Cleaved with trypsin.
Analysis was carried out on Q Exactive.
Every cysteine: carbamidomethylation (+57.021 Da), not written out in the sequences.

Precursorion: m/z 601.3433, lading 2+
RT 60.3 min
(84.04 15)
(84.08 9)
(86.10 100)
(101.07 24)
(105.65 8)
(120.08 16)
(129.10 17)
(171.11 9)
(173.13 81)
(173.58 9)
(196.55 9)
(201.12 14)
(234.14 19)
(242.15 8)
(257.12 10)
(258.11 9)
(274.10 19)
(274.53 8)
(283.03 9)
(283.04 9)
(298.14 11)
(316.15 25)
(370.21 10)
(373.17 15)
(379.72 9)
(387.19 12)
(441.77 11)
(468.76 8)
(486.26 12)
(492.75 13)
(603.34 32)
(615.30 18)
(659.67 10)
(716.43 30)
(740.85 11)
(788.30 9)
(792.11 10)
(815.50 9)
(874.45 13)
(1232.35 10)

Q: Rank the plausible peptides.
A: ISDAVIGGAALSK, probability 0.99

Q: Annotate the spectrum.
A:
86.10 immonium L/I
173.13 a2
603.34 y7
716.43 y8
316.15 b3
234.14 y2
274.10 internal SDA
129.10 y1-H2O
373.17 internal SDAV
201.12 b2
387.19 b4
486.26 b5
298.14 b3-H2O
257.12 internal GGAA
171.11 internal AV
815.50 y9
84.08 immonium K-NH3

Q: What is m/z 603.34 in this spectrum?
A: At m/z 603.34: y7, corresponding to the last 7 residues (GGAALSK), charge 1+.